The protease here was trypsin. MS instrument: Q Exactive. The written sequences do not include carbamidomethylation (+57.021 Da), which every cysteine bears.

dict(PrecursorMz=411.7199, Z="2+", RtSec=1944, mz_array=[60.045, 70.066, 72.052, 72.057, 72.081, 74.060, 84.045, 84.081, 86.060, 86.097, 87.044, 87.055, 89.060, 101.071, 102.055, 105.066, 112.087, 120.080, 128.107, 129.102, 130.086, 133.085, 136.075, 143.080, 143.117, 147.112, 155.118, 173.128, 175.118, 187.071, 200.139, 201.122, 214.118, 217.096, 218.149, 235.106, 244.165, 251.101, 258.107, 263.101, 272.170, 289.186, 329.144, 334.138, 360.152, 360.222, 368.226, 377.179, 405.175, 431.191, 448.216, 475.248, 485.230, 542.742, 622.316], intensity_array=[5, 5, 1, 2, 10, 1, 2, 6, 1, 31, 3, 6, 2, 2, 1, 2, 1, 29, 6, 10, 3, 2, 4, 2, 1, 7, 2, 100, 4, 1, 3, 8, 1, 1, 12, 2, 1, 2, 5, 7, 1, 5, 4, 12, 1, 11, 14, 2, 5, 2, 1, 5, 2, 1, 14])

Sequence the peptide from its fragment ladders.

The precursor ion at m/z 411.7199 carries charge 2+, so its neutral mass is 821.425 Da.

y ladder as read from the C-terminus, with water plus a proton (19.018) as the base:
y1 147.112: +128.094 = K
y2 218.149: +71.037 = A
y3 289.186: +71.037 = A
y4 360.222: +71.036 = A
y5 475.248: +115.026 = D
y6 622.316: +147.068 = F
MH+ minus the last y ion: 200.12 = a gap (could be L/I + S, or T + V, in either order)

The steps fix <200.12>FDAAAK, where a mass stands for residues that they leave open.

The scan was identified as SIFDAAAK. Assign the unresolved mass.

200.12 = SI (calculated 200.116)
Total: 821.428 Da calculated, 821.425 Da from the precursor.

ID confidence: near certain
Fragment annotation:
147.112 → y(1) +K
218.149 → y(2) +A
289.186 → y(3) +A
360.222 → y(4) +A
475.248 → y(5) +D
622.316 → y(6) +F
201.122 → b(2) +SI
129.102 → y(1)-H2O
130.086 → y(1)-NH3
200.139 → y(2)-H2O
60.045 → a(1)
173.128 → a(2)
143.080 → int AA
187.071 → int DA
214.118 → int AAA
235.106 → int FD-CO
258.107 → int DAA
263.101 → int FD
329.144 → int DAAA
334.138 → int FDA
405.175 → int FDAA
84.081 → immonium K-NH3
86.097 → immonium L/I
120.080 → immonium F